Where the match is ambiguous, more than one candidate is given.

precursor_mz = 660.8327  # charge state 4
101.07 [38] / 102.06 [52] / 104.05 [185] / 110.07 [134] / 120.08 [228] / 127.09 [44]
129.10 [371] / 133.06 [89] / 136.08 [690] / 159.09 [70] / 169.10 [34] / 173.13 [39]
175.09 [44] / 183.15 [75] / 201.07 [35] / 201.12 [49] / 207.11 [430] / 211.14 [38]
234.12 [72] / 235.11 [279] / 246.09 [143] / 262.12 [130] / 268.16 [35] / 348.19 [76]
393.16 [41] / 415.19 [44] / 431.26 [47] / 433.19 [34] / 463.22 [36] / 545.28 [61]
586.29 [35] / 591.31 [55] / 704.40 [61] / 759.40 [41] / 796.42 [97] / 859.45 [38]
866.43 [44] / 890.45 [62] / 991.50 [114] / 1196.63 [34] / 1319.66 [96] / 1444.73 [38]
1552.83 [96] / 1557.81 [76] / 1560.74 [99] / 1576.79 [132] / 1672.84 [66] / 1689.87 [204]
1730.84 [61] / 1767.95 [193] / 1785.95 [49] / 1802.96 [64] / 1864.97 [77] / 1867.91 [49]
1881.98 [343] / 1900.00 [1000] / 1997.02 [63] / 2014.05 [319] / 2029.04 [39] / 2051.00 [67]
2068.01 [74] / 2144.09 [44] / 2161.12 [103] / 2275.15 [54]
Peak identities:
133.06  y1 +N
348.19  y3 +SK
463.22  y4 +D
591.31  y5 +K
704.40  y6 +L
890.45  y8 +GE
991.50  y9 +T
1576.79  y14
1689.87  y15 +I
1802.96  y16 +I
1900.00  y17 +P
2014.05  y18 +N
2161.12  y19 +F
2275.15  y20 +N
235.11  b2 +YA
1672.84  y15-NH3
1881.98  y17-H2O
1997.02  y18-NH3
2144.09  y19-NH3
207.11  a2
173.13  internal-IS-CO
183.15  internal-PI-CO
201.12  internal-IS
211.14  internal-PI
234.12  internal-NF-CO
246.09  internal-MN
262.12  internal-NF
393.16  internal-MNF
102.06  imm(E)
104.05  imm(M)
120.08  imm(F)
136.08  imm(Y)
Matches: {"YAMNFNPIISRNDITGELKDSKN": "99%"}
Modified residues: none | Monoisotopic mass: 2639.3014 Da | Share of listed intensity explained: 70% | Backbone bonds with an ion: 15 of 22 | Taxon: Mus musculus

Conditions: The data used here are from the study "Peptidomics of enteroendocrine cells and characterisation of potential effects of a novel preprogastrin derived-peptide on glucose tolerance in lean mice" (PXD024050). The material is from Mus musculus. A protease was not used on the sample before the peptides were measured. The peptides were measured on Q Exactive.